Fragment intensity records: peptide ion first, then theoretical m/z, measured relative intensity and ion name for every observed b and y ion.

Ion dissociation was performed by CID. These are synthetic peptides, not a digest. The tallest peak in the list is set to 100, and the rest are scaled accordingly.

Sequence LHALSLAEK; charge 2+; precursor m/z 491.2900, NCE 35
[230.642,1] <y4++>
[251.150,1] <b2>
[261.655,1] <b5++>
[274.158,1] <y5++>
[276.155,2] <y2>
[318.197,1] <b6++>
[322.187,28] <b3>
[330.700,1] <y6++>
[347.193,3] <y3>
[353.716,1] <b7++>
[418.237,1] <b8++>
[435.271,100] <b4>
[460.277,3] <y4>
[522.303,2] <b5>
[547.309,14] <y5>
[635.388,3] <b6>
[660.393,36] <y6>
[706.425,4] <b7>
[731.430,54] <y7>
[835.467,8] <b8>
[868.489,2] <y8>

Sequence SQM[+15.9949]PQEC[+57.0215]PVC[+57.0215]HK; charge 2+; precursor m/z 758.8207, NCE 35
[216.098,4] <b2>
[284.172,6] <y2>
[363.133,13] <b3>
[444.202,10] <y3>
[460.186,2] <b4>
[529.231,3] <y8++>
[543.271,1] <y4>
[577.758,17] <y9++>
[588.245,1] <b5>
[640.324,34] <y5>
[651.275,50] <y10++>
[685.768,11] <b11++>
[715.305,1] <y11++>
[717.287,16] <b6>
[800.354,33] <y6>
[877.318,11] <b7>
[929.397,11] <y7>
[1057.455,4] <y8>
[1073.439,7] <b9>
[1154.508,100] <y9>
[1233.470,3] <b10>
[1301.544,3] <y10>
[1370.529,4] <b11>

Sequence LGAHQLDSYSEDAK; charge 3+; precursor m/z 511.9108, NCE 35
[147.113,1] <y1>
[171.113,2] <b2>
[190.108,1] <b4++>
[218.150,26] <y2>
[231.613,1] <y4++>
[242.150,1] <b3>
[254.137,1] <b5++>
[333.177,5] <y3>
[356.661,10] <y6++>
[368.193,46] <b7++>
[379.209,4] <b4>
[400.177,1] <y7++>
[457.691,3] <y8++>
[462.219,20] <y4>
[507.267,1] <b5>
[514.233,1] <y9++>
[536.757,6] <b10++>
[549.251,100] <y5>
[578.262,3] <y10++>
[601.278,2] <b11++>
[620.352,7] <b6>
[646.791,2] <y11++>
[658.791,32] <b12++>
[682.310,14] <y12++>
[694.310,3] <b13++>
[710.821,45] <y13++>
[712.315,29] <y6>
[735.378,18] <b7>
[799.347,27] <y7>
[822.410,14] <b8>
[914.374,8] <y8>
[985.474,4] <b9>
[1027.458,1] <y9>
[1072.506,1] <b10>
[1155.516,1] <y10>
[1201.548,1] <b11>

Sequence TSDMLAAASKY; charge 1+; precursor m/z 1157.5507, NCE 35
[397.208,12] <y3>
[435.154,5] <b4>
[468.245,38] <y4>
[539.282,71] <y5>
[548.238,21] <b5>
[610.320,51] <y6>
[619.276,41] <b6>
[690.313,78] <b7>
[723.404,21] <y7>
[761.350,100] <b8>
[848.382,80] <b9>
[854.444,95] <y8>
[969.471,21] <y9>
[976.477,73] <b10>
[1056.503,4] <y10>

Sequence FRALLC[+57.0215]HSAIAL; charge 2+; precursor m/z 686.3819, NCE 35
[203.139,1] <y2>
[304.177,1] <b2>
[306.179,1] <y6++>
[316.223,1] <y3>
[375.214,1] <b3>
[381.210,1] <b6++>
[386.195,1] <y7++>
[387.260,1] <y4>
[449.739,3] <b7++>
[474.292,2] <y5>
[488.298,2] <b4>
[493.255,8] <b8++>
[499.279,1] <y9++>
[528.774,43] <b9++>
[585.316,88] <b10++>
[601.382,7] <b5>
[611.351,10] <y6>
[620.835,100] <b11++>
[761.413,4] <b6>
[771.382,2] <y7>
[884.466,2] <y8>
[898.472,7] <b7>
[985.504,2] <b8>
[997.550,1] <y9>
[1056.541,4] <b9>
[1068.587,1] <y10>
[1169.625,1] <b10>
[1224.688,1] <y11>
[1240.662,1] <b11>